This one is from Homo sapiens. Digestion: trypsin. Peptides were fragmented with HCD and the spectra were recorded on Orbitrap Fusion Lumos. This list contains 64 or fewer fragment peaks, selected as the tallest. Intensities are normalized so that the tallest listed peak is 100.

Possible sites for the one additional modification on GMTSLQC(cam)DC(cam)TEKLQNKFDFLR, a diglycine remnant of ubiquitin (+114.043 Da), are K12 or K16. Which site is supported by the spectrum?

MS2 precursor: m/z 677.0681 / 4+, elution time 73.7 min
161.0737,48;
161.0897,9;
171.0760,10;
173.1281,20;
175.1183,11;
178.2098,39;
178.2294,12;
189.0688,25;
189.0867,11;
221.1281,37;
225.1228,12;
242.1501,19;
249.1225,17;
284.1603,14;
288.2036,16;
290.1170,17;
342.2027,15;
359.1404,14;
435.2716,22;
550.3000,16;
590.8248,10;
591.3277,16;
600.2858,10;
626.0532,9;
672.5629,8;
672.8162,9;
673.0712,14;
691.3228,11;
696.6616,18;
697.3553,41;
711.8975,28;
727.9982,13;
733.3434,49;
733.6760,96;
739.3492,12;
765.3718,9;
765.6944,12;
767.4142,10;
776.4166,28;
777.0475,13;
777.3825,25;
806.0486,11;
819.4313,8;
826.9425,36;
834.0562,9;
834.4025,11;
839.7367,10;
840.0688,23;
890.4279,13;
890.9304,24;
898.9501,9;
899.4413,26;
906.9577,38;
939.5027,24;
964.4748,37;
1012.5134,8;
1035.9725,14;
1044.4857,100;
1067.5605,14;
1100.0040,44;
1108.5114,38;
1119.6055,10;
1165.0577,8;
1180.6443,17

The site turns out to be K12: GMTSLQC(cam)DC(cam)TEK(gg)LQNKFDFLR. Placement on K12 fits y(9) 2+ at 590.8248, y(8) at 1067.5605 and y(9) at 1180.6443; placement on K16 does not.

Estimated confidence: confident, 99%
Labelled peaks: 161.0737 a(2); 171.0760 internal-TS-H2O; 175.1183 y(1); 189.0688 b(2); 189.0867 internal-TS; 242.1501 internal-LQ; 288.2036 y(2); 290.1170 b(3); 359.1404 b(4)-H2O; 435.2716 y(3); 550.3000 y(4); 590.8248 y(9) 2+; 600.2858 b(6)-H2O; 672.5629 parent-H2O 4+; 672.8162 parent-NH3 4+; 673.0712 parent-NH3 4+ isotope; 696.6616 y(15) 3+; 697.3553 y(5); 711.8975 y(10) 2+; 739.3492 y(16) 3+; 767.4142 y(11)-H2O 2+; 776.4166 y(11) 2+; 777.0475 y(17) 3+; 777.3825 y(17) 3+ isotope; 806.0486 y(18) 3+; 826.9425 y(12) 2+; 839.7367 y(19) 3+; 840.0688 y(19) 3+ isotope; 906.9577 y(13) 2+; 939.5027 y(7); 964.4748 y(14) 2+; 1035.9725 y(15)-NH3 2+; 1044.4857 y(15) 2+; 1067.5605 y(8); 1100.0040 y(16)-NH3 2+; 1108.5114 y(16) 2+; 1165.0577 y(17) 2+; 1180.6443 y(9)